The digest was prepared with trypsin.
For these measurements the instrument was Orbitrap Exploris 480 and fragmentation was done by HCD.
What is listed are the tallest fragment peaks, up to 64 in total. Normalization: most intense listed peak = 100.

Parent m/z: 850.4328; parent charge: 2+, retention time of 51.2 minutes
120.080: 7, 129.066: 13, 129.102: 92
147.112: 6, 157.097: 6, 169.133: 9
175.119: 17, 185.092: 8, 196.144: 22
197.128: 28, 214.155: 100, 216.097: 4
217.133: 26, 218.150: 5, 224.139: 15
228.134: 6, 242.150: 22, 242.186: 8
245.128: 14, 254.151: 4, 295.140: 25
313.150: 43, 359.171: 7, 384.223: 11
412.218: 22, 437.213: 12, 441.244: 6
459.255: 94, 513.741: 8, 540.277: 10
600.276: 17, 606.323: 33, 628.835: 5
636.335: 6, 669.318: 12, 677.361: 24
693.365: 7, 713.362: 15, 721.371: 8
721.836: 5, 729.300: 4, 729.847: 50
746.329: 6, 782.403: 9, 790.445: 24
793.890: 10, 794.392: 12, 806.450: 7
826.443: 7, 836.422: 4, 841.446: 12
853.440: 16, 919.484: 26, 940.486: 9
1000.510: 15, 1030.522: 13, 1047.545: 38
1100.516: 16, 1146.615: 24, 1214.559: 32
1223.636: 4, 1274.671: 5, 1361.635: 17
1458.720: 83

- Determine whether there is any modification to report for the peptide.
  Yes. To report: carbamidomethylation on C6.

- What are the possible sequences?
  LKPFNC[Carbamidomethyl]NLLYFDR 0.99

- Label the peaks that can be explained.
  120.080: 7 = Imm-F, 129.066: 13 = n/a, 129.102: 92 = n/a
147.112: 6 = n/a, 157.097: 6 = n/a, 169.133: 9 = n/a
175.119: 17 = y1, 185.092: 8 = n/a, 196.144: 22 = n/a
197.128: 28 = n/a, 214.155: 100 = n/a, 216.097: 4 = n/a
217.133: 26 = n/a, 218.150: 5 = n/a, 224.139: 15 = n/a
228.134: 6 = n/a, 242.150: 22 = n/a, 242.186: 8 = b2
245.128: 14 = n/a, 254.151: 4 = n/a, 295.140: 25 = n/a
313.150: 43 = n/a, 359.171: 7 = n/a, 384.223: 11 = n/a
412.218: 22 = n/a, 437.213: 12 = y3, 441.244: 6 = n/a
459.255: 94 = n/a, 513.741: 8 = n/a, 540.277: 10 = n/a
600.276: 17 = y4, 606.323: 33 = n/a, 628.835: 5 = n/a
636.335: 6 = n/a, 669.318: 12 = n/a, 677.361: 24 = n/a
693.365: 7 = n/a, 713.362: 15 = y5, 721.371: 8 = n/a
721.836: 5 = n/a, 729.300: 4 = n/a, 729.847: 50 = y11^2+
746.329: 6 = n/a, 782.403: 9 = n/a, 790.445: 24 = n/a
793.890: 10 = y12^2+, 794.392: 12 = y12^2+ isotope, 806.450: 7 = n/a
826.443: 7 = y6, 836.422: 4 = n/a, 841.446: 12 = n/a
853.440: 16 = n/a, 919.484: 26 = n/a, 940.486: 9 = y7
1000.510: 15 = n/a, 1030.522: 13 = n/a, 1047.545: 38 = n/a
1100.516: 16 = y8, 1146.615: 24 = n/a, 1214.559: 32 = y9
1223.636: 4 = n/a, 1274.671: 5 = n/a, 1361.635: 17 = y10
1458.720: 83 = n/a

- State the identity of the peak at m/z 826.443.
  At m/z 826.443: y6, corresponding to the last 6 residues (LLYFDR), charge 1+.

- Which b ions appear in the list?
  b2.

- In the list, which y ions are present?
  y1, y3, y4, y5, y6, y7, y8, y9, y10, y11 and y12.